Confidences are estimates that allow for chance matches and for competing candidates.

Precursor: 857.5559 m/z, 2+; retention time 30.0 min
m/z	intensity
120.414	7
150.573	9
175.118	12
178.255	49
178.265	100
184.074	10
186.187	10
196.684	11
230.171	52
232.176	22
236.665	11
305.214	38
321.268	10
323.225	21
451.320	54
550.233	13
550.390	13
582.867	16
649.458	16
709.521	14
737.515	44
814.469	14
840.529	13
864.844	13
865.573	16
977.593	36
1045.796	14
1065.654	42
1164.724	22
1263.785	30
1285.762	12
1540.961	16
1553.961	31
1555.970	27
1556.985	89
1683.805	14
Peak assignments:
451.320	y1 +K[TMTpro]
550.390	y2 +V
649.458	y3 +V
977.593	y7
737.515	b1 +[TMTpro]-K[TMTpro]
865.573	b3 +AG
1065.654	b5 +AE
1164.724	b6 +V
582.867	b6^2
1263.785	b7 +V
709.521	a1
305.214	tag ion
Top candidate: [TMTpro]-K[TMTpro]AGAEVVK[TMTpro]
Confidence in the match: 98%
Elemental formula: C59[13C]21H139N13[15N]6O20 | Calculated mass: 1713.0970 Da | Mass error: +0.1 ppm | Matched intensity: 37% | Bonds covered: 5 of 7 | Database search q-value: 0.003 | Protein: Tyrosine--tRNA ligase, cytoplasmic (Yars1, Q91WQ3) | Residues: 147-154 | Species: Mus musculus | Neutral mass: 1713.097 Da

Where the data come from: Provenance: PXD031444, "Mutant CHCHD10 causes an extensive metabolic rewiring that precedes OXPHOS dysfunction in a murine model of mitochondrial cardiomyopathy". Source species: Mus musculus. Experimental condition: material: heart. Digest: trypsin. The instrument was Orbitrap Fusion Lumos, and the fragmentation method was HCD.